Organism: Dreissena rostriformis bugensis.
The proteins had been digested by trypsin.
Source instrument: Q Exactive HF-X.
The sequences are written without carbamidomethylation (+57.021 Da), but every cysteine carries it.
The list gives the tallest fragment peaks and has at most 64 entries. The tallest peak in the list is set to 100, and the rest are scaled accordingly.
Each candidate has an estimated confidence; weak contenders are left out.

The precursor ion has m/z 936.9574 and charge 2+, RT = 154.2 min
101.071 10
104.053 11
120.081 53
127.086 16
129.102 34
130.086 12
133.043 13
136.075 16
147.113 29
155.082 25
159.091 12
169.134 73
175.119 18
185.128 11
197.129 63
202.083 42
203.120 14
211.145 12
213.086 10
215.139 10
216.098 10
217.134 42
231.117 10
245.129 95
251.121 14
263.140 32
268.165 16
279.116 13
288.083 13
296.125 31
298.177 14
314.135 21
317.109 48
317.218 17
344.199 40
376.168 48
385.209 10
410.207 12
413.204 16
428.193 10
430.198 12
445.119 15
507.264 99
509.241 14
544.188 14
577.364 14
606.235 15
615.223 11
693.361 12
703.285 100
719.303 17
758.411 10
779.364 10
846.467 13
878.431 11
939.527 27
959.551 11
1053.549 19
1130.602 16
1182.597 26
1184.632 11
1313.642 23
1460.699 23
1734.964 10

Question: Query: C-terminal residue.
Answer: K (lysine).

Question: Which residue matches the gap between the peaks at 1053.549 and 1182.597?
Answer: That is a gap of 129.048, so it matches glutamate (E) (residue mass 129.043).

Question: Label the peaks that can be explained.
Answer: 120.081: immonium F, 344.199: int. PVF, 129.102: y1-H2O, 296.125: b3-H2O, 147.113: y1, 1182.597: y10, 1460.699: y12, 1313.642: y11, 314.135: b3, 1053.549: y9, 317.218: y3, 719.303: int. PVFMED, 413.204: b4, 136.075: immonium Y, 509.241: int. PTYF, 298.177: int. TPV, 577.364: y5, 693.361: int. PTYFIA, 130.086: y1-NH3, 104.053: immonium M, 385.209: a4

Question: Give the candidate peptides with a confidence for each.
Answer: DTPVFMEDPTYFIAVK, 0.99

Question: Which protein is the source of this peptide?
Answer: Aminotransferase class I/classII large domain-containing protein (DPMN_061346, A0A9D4C6U5, Dreissena polymorpha), residues 120 to 135.

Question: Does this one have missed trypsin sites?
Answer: None present.

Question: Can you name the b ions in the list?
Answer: b3 and b4.